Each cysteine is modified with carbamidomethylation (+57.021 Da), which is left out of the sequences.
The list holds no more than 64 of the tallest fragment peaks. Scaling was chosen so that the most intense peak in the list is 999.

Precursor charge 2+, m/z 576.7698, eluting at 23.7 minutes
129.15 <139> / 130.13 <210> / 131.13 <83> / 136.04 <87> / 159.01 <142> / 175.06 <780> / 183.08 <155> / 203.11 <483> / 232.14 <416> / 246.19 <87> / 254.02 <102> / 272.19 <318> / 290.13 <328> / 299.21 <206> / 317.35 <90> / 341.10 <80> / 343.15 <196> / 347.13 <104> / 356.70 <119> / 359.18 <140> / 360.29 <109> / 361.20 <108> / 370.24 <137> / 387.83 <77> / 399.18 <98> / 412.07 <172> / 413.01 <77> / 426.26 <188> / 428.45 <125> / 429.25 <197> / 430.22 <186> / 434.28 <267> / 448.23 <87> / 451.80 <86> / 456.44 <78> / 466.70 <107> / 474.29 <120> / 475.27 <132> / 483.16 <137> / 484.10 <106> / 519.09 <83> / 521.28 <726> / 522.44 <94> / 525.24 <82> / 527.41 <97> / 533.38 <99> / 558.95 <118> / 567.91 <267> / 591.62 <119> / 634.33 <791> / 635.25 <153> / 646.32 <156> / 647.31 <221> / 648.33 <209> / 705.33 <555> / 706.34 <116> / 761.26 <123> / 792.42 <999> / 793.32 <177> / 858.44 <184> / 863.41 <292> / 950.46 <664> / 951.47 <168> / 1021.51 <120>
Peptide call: MASASALSSDGR
Estimated confidence: 0.99
Lower-ranked matches: none close
Modified residues: none
Chemical formula: C44H77N15O19S
Precursor error: +0.8 ppm
Bond coverage: 10 of 11
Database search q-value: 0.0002
From protein: Copper homeostasis periplasmic binding protein CopC (copC, A0A7Y7QYD7)
Protein positions: 73-84
Observed mass: 1151.525 Da
Order taken from the database: G11-R12
Annotation: 175.06 (a2 or y1); 203.11 (b2); 232.14 (y2); 272.19 (b3-H2O); 290.13 (b3); 343.15 (b4-H2O); 347.13 (y3); 361.20 (b4); 387.83 (y8-H2O(2+)); 434.28 (y4); 448.23 (b5); 521.28 (y5); 522.44 (y5+i); 567.91 (parent-H2O(2+)); 634.33 (y6); 635.25 (y6+i); 705.33 (y7); 706.34 (y7+i); 792.42 (y8); 793.32 (y8+i); 863.41 (y9); 950.46 (y10); 951.47 (y10+i); 1021.51 (y11)

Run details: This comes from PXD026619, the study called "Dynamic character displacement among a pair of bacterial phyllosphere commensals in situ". Organisms in this study: Rhizobium sp. Leaf68 and Sphingomonas sp. Leaf257. The proteins were cleaved with trypsin. Acquisition: HCD on Orbitrap Fusion. Fragment tolerance: 0.5 m/z.